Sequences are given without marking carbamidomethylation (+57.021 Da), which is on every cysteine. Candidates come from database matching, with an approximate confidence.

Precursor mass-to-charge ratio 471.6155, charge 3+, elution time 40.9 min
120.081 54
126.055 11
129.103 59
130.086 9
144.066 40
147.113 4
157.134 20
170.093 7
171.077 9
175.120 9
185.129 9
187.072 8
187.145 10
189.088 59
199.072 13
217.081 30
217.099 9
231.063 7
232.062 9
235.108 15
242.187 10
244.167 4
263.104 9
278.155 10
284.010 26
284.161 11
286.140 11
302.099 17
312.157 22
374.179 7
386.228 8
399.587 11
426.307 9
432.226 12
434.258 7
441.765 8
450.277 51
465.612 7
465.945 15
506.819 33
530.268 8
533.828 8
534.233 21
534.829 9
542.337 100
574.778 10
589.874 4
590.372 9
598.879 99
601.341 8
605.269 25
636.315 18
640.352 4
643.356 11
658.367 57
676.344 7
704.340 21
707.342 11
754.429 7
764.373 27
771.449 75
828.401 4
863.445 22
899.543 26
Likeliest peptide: DTLAIKLGNRPSK 99%
Modified residues: none
Molecular formula: C61H109N19O19
Theoretical neutral mass: 1411.8147 Da
Error: +7.0 ppm
Intensity explained: 61%
Backbone bonds with an ion: 8 of 12
Source protein: Phosphatase and actin regulator 2 (PHACTR2, O75167)
Protein's organism: Homo sapiens
Neutral mass: 1411.825 Da
Explained peaks: {"147.113": "y1", "601.341": "y5", "658.367": "y6", "771.449": "y7", "386.228": "y7²⁺", "899.543": "y8", "450.277": "y8²⁺", "506.819": "y9²⁺", "542.337": "y10²⁺", "598.879": "y11²⁺", "399.587": "y11³⁺", "217.081": "b2", "129.103": "y1-H2O", "130.086": "y1-NH3", "640.352": "y6-H2O", "754.429": "y7-NH3", "441.765": "y8-NH3²⁺", "533.828": "y10-NH3²⁺", "589.874": "y11-H2O²⁺", "590.372": "y11-NH3²⁺", "199.072": "b2-H2O", "312.157": "b3-H2O", "189.088": "a2", "465.612": "parent-H2O³⁺", "465.945": "parent-NH3³⁺", "157.134": "int. LA-CO", "185.129": "int. LA", "242.187": "int. IK", "426.307": "int. LAIK"}

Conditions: Sample source (organism): Homo sapiens. Protease used: trypsin. Acquired with HCD fragmentation.